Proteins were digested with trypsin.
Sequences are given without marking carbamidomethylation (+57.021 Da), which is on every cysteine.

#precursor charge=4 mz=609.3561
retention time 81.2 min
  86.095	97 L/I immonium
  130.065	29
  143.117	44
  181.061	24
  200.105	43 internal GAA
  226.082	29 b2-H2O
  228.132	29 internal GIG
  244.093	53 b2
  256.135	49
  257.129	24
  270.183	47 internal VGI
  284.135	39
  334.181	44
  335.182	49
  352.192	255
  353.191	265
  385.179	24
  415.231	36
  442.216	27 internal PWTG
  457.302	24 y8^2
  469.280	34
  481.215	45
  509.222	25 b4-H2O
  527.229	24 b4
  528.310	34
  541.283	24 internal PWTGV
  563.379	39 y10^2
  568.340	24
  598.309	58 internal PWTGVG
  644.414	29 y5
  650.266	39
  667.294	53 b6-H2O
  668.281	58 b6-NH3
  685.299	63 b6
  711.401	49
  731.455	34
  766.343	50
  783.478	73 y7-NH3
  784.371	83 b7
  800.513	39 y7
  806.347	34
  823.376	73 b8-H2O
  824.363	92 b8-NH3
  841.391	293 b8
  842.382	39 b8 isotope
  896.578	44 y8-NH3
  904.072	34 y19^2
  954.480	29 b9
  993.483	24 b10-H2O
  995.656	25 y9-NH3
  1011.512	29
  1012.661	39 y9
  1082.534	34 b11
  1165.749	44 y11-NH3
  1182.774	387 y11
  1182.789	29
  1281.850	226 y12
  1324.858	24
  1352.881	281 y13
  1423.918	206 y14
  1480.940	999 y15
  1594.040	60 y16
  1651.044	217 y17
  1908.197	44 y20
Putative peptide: ENPWTGVGIGAAVGLVLGVLLSRR - confident, 99%
Modified residues: none
Calculated mass: 2433.3856 Da
Share of listed intensity explained: 76%
Cleavages seen: 16 of 23
Precursor neutral mass: 2433.395 Da
Residues the ladder does not order: E1-N2, P3-W4, G18-V19, L20-R24